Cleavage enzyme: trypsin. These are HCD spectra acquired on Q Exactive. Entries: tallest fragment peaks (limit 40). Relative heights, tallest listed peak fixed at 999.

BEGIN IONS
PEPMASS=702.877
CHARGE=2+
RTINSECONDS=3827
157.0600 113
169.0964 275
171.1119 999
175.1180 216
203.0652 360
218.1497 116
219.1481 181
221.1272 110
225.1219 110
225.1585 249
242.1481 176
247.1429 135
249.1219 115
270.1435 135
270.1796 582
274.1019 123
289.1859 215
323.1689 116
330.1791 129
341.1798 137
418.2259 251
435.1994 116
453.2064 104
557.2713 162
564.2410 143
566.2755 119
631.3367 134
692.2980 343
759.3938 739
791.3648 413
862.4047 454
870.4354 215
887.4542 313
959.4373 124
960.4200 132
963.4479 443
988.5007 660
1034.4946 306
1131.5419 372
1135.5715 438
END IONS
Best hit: VAVFTQGANVEAAK (confidence 99%)
Mods: none
Formula: C62H101N17O20
Share of listed intensity explained: 49%
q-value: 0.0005
Precursor neutral mass: 1403.739 Da
Fragment annotation: 171.1119 b2, 218.1497 y2, 219.1481 internal-VF-CO, 221.1272 internal-FT-CO, 247.1429 internal-VF, 249.1219 internal-FT, 270.1796 b3, 289.1859 y3, 418.2259 y4, 631.3367 y6, 759.3938 y8, 870.4354 b9-H2O, 887.4542 y9, 988.5007 y10, 1135.5715 y11